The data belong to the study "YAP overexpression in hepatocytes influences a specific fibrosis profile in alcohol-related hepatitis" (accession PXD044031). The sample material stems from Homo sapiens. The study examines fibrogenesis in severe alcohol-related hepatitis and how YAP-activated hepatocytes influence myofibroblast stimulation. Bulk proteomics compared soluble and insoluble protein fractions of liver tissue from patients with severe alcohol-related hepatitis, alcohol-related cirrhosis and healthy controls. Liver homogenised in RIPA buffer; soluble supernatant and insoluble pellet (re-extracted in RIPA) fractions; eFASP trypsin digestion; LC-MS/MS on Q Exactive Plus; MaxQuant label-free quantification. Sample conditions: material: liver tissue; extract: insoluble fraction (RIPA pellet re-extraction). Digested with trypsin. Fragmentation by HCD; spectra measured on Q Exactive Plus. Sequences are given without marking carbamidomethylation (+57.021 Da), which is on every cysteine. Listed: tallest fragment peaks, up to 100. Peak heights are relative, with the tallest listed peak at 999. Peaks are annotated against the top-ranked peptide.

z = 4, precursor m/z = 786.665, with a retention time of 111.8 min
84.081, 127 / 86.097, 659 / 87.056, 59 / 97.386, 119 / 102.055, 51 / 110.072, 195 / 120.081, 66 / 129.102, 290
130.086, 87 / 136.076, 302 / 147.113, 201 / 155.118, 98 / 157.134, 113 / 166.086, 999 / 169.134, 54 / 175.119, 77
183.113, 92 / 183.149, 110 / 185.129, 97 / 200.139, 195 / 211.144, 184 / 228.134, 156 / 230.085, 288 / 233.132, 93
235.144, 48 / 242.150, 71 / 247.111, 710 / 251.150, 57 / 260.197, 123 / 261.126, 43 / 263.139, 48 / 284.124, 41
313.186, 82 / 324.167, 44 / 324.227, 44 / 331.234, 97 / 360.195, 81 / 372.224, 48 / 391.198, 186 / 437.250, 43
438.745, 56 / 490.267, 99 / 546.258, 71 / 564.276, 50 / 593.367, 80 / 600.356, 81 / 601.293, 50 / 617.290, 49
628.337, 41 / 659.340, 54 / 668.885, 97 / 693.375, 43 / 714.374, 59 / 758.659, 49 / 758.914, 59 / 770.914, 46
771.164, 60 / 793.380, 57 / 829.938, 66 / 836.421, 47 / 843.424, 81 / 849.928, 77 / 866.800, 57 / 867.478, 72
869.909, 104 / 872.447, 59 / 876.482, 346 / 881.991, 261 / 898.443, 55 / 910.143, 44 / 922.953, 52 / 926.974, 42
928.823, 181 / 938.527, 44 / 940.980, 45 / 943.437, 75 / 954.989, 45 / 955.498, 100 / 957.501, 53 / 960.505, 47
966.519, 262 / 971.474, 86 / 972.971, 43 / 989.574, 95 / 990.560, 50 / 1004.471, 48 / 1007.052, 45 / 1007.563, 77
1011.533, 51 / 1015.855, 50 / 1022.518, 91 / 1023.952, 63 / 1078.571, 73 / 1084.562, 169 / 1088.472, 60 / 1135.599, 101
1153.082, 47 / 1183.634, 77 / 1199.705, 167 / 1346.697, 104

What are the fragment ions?
84.081 -> imm(K-NH3), 86.097 -> imm(L/I), 87.056 -> imm(N), 102.055 -> imm(E), 110.072 -> imm(H), 129.102 -> y1-H2O+, 130.086 -> y1-NH3+, 136.076 -> imm(Y), 147.113 -> y1+, 183.113 -> b2-CH4SO+, 247.111 -> b2+, 260.197 -> y2+, 284.124 -> internal PAD, 324.227 -> internal PII, 331.234 -> y3+, 360.195 -> b3+, 438.745 -> y8++, 546.258 -> b5+, 564.276 -> internal PTLDH, 593.367 -> y5+, 600.356 -> y11++, 617.290 -> internal PADYVA, 668.885 -> y12++, 866.800 -> y23+++, 876.482 -> y8+, 881.991 -> y16++, 928.823 -> y25+++, 938.527 -> y17++, 966.519 -> y26+++, 972.971 -> b17++, 989.574 -> y9+, 1199.705 -> y11+

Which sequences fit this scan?
VM[Oxidation]IGENVDEKHLPTLDHPIIPADYVAIK
P(correct): 0.99
Not ruled out: none
Probably co-isolated: NIYVLQELDNPGAK, 2+, precursor 787.41. Ions: 228.134 -> b2+, 372.224 -> y4+, 391.198 -> b3+, 490.267 -> b4+, 601.293 -> y6+, 714.374 -> y7+, 843.424 -> y8+, 971.474 -> y9+, 1084.562 -> y10+, 1183.634 -> y11+, 1346.697 -> y12+